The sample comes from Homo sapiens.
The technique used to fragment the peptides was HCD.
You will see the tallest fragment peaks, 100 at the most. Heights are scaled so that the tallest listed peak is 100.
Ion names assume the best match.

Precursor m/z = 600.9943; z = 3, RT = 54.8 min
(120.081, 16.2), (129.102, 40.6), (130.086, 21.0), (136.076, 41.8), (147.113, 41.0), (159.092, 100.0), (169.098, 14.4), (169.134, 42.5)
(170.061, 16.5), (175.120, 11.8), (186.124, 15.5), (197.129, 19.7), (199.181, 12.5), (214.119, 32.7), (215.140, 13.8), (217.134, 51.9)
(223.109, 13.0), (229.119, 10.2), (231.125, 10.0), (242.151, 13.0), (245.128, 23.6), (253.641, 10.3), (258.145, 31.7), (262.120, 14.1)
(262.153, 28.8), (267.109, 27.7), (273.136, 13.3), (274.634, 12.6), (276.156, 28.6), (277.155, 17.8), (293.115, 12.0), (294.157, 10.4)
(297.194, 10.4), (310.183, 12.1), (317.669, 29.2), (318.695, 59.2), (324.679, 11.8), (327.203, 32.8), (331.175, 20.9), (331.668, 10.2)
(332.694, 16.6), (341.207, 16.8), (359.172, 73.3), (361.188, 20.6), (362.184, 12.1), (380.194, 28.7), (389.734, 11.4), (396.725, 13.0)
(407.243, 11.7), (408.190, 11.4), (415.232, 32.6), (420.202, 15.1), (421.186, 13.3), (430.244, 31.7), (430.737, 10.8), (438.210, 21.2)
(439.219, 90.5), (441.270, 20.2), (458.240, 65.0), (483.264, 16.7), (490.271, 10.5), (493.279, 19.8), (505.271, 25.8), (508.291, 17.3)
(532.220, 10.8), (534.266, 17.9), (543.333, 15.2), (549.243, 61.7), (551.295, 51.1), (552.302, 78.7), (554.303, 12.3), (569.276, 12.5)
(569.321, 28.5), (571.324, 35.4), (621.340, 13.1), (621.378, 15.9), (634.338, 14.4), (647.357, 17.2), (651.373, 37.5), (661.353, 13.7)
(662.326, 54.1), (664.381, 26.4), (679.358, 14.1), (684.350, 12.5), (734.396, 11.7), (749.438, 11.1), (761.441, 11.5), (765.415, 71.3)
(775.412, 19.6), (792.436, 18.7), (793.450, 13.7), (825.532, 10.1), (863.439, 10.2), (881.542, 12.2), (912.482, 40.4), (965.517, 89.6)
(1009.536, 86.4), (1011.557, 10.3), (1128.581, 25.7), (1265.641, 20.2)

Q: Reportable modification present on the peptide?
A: Yes. The peptide carries the following: carbamylation on the N-terminus.

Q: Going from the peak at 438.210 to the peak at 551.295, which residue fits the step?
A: The match is leucine or isoleucine (L/I): gap 113.085, residue mass 113.084.

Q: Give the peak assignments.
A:
120.081	imm F
129.102	y1-H2O
130.086	y1-NH3
136.076	imm Y
147.113	y1
258.145	y2-H2O
276.156	y2
327.203	internal NVL
332.694	b5²⁺
359.172	internal PFN
361.188	internal FNV
362.184	internal HEL-H2O
380.194	internal HEL
396.725	b6²⁺
420.202	b3-H2O
421.186	b3-NH3
438.210	b3
439.219	y3
458.240	internal PFNV
493.279	internal HELL
505.271	y8²⁺
534.266	b4-NH3
551.295	b4
552.302	y4
571.324	internal PFNVL
647.357	b5-NH3
651.373	y5
664.381	b5
765.415	y6
775.412	b6-NH3
792.436	b6
912.482	y7
1009.536	y8

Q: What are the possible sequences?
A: (carb)-KHELLQPFNVLYEK
Probability correct: 0.99

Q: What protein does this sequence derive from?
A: Proliferation-associated protein 2G4 (PA2G4, Q9UQ80), residues 298 to 311.

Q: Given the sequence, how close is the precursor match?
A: Calculated m/z 600.9929 implies an error of +2.2 ppm.